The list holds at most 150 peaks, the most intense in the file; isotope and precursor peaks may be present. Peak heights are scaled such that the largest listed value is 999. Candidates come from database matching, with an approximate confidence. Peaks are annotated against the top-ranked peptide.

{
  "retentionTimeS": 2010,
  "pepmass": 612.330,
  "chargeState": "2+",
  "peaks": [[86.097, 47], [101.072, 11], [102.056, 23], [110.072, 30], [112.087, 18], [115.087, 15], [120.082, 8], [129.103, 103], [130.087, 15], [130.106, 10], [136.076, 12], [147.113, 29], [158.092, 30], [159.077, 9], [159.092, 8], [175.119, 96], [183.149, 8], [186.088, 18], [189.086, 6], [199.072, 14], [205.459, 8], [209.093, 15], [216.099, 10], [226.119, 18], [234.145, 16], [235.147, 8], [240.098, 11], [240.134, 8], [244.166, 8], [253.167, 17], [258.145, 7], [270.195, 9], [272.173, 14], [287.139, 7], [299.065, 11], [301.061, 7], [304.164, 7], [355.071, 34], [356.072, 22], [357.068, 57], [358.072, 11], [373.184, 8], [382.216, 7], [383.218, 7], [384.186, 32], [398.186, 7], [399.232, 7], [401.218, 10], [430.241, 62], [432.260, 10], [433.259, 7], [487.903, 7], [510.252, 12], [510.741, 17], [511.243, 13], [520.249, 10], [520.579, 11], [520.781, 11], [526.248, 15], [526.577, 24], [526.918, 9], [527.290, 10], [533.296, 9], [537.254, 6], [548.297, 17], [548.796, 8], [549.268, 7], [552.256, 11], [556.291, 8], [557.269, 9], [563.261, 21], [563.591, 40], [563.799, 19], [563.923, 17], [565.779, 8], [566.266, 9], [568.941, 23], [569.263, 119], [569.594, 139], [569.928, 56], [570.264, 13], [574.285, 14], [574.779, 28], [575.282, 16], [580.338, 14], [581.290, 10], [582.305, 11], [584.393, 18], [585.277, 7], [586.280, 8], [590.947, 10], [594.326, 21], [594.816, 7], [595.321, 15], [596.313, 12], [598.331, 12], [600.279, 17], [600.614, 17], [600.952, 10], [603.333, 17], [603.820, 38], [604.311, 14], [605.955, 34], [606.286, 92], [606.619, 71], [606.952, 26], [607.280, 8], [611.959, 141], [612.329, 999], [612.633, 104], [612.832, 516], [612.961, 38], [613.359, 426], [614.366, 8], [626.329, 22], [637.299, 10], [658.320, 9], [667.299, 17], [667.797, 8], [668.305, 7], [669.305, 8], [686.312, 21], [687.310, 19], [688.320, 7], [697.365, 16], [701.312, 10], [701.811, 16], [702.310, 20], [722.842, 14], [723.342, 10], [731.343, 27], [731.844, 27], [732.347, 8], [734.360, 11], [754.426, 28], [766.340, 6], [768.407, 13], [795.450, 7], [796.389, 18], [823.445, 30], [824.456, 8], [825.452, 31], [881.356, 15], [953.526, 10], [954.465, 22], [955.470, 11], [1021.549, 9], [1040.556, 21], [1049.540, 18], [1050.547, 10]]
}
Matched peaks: 175.119 = y1; 304.164 = y2; 401.218 = y3; 626.329 = y5; 697.365 = y6; 954.465 = y8; 270.195 = b2; 399.232 = b3; 527.290 = b4; 598.331 = b5; 823.445 = b7; 1049.540 = b9; 158.092 = y1-NH3; 287.139 = y2-NH3; 384.186 = y3-NH3; 253.167 = b2-NH3; 795.450 = a7; 1021.549 = a9; 603.820 = prec-NH3 2+; 612.329 = prec 2+; 86.097 = imm L/I; 101.072 = imm Q; 102.056 = imm E; 112.087 = imm R-NH3; 612.832 = prec 2+ 13C; 824.456 = b7 13C; 955.470 = y8 13C; 1050.547 = b9 13C
Putative peptide: IREQAPQPER - 99%
Elemental formula: C51H86N18O17
Monoisotopic mass: 1222.6418 Da
Intensity explained: 41%
Bond coverage: 7 of 9
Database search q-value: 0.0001
Protein: ATP-dependent DNA helicase Q5 (RECQL5, O94762)
Position in protein: 678-687
Taxon: Homo sapiens
Precursor neutral mass: 1222.645 Da

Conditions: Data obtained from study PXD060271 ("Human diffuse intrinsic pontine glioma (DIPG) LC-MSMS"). Sampled organism(s): Homo sapiens. Digestion enzyme: trypsin. The instrument in this experiment was Q Exactive HF; ions were fragmented by HCD.